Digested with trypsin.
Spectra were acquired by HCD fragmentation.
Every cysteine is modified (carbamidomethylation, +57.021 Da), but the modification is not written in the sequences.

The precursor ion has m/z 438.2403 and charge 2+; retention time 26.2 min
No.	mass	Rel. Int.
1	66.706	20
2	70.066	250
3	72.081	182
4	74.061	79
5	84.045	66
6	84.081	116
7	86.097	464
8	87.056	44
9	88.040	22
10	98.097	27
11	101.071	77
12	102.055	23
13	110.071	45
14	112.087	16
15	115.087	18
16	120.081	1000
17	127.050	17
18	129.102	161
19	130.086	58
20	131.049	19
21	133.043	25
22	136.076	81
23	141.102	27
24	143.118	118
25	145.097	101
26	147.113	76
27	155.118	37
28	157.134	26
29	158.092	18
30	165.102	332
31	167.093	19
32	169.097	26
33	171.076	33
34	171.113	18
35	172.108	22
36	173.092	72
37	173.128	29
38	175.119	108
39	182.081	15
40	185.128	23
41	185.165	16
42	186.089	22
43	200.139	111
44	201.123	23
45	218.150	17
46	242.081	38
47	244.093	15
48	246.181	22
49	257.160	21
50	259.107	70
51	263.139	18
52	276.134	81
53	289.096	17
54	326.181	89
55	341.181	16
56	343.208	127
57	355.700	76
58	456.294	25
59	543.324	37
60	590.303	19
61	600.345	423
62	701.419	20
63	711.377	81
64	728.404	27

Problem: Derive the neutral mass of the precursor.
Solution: First m/z − 1.00728, then × 2: 874.466 Da.

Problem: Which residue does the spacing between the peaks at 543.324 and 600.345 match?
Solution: The observed gap, 57.021, agrees with the residue mass of glycine (G), 57.021.

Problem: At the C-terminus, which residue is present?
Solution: It is arginine (R).

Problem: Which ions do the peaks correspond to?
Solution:
ion	m/z
y1	175.119
y3	343.208
y4	456.294
y5	543.324
y6	600.345
y7	728.404
b2	276.134
y1-NH3	158.092
y3-NH3	326.181
y7-NH3	711.377
y7-H2O++	355.700
b2-NH3	259.107
internal-PA-CO	141.102
internal-PA	169.097
internal-SL-CO	173.128
internal-SL	201.123
immonium P	70.066
immonium Q-NH3	84.045
immonium L/I	86.097
immonium Q	101.071
immonium R-NH3	112.087
immonium F	120.081

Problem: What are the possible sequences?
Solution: FQGSLPAR
Estimated probability: 0.99

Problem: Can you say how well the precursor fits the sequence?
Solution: With a calculated m/z of 438.2403, the error comes to -0.1 ppm.